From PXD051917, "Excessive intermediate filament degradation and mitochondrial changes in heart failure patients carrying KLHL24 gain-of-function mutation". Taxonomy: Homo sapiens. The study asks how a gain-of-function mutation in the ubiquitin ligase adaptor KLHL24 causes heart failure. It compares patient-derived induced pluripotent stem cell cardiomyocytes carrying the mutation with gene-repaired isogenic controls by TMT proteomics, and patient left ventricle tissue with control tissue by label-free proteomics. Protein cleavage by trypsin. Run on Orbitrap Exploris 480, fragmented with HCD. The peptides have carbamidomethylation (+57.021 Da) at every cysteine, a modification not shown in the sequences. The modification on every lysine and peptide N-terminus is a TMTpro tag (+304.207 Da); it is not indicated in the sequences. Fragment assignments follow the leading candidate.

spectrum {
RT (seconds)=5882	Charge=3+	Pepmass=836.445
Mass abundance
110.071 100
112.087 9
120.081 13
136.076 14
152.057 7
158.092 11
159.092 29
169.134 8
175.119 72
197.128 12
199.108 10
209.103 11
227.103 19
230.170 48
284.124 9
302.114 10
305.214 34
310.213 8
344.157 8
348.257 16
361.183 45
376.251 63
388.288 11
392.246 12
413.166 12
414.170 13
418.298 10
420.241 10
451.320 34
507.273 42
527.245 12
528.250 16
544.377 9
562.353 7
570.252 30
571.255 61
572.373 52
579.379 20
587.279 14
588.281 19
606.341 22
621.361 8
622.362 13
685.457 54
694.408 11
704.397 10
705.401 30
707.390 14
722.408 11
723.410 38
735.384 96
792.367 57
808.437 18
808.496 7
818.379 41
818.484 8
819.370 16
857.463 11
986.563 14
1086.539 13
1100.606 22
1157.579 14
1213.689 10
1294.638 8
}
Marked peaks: 110.071: Imm-H | 136.076: Imm-Y | 159.092: Imm-W | 305.214: intact tag | 310.213: internal PVI | 348.257: a1 | 376.251: b1 | 451.320: y1 | 544.377: a3 | 562.353: y2-NH3 | 572.373: b3 | 579.379: y2 | 685.457: b4 | 694.408: y3 | 857.463: y4 | 986.563: b6 | 1086.539: y6 | 1100.606: b7 | 1157.579: y7 | 1213.689: b8 | 1294.638: y8
Best match: APVIWDNIHANDYDQK (confident, 99%)
Mods: only the fixed ones
Theoretical neutral mass: 2506.3102 Da
Intensity explained: 36%
Backbone bonds with an ion: 12 of 15
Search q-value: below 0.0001
Protein: Protein O-GlcNAcase (OGA, O60502)
Location: 274-289
Protein's organism: Homo sapiens
Order taken from the database: P2-V3, W5-D6, N11-D12